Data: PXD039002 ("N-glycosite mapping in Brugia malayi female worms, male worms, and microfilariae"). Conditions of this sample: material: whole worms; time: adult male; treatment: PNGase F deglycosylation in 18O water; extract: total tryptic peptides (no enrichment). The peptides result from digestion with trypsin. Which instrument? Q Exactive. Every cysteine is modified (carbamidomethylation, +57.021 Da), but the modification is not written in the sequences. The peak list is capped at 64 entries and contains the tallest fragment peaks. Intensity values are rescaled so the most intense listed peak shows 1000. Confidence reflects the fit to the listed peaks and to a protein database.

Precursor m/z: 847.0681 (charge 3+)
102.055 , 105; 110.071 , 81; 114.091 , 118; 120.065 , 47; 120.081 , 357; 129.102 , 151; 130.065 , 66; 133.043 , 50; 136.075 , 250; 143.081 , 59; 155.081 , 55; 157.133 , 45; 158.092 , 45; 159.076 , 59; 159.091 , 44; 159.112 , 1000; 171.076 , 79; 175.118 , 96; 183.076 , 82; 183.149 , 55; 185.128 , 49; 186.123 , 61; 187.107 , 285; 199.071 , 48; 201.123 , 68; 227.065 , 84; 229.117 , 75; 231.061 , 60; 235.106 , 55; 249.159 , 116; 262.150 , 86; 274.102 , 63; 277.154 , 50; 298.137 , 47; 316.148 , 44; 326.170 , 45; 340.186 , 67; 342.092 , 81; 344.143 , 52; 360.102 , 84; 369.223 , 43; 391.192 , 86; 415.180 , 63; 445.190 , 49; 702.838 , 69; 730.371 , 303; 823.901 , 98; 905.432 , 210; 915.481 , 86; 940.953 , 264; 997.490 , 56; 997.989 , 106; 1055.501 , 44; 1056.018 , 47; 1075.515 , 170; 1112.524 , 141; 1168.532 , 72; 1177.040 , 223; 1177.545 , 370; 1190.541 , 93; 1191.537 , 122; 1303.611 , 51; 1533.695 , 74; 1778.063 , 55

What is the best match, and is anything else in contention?
  SVEDDLAYLETIDCGKPIEESR, probability 99%

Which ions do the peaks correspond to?
y1 175.12, y2 262.15, y3 391.19, y6 730.37, y8 915.48, y9 1075.52, y10 1190.54, y11 1303.61, y12++ 702.84, y14++ 823.90, y15++ 905.43, y16++ 940.95, y17++ 997.49, y19++ 1112.52, y20++ 1177.04, b2 187.11, b3 316.15, y1-NH3 158.09, y20-NH3++ 1168.53, b3-H2O 298.14, a2 159.11, int(LA-CO) 157.13, int(LA) 185.13, int(GK) 186.12, int(VE-CO) 201.12, int(VE) 229.12, int(DD) 231.06, int(AY) 235.11, int(YL-CO) 249.16, int(YL) 277.15, int(PIE) 340.19, int(EDD-H2O) 342.09, int(VED) 344.14, int(EDD) 360.10, int(DDLA) 415.18, imm E 102.06, imm C(cam) 133.04, imm Y 136.08, y17++ isotope 997.99, y20++ isotope 1177.55, y10 isotope 1191.54

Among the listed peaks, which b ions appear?
b2 and b3.

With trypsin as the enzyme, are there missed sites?
None were missed.

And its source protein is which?
Aldedh domain-containing protein (Bma-alh-11, A0A4E9F583), residues 287 to 308 (other genes whose proteins hold it: 1).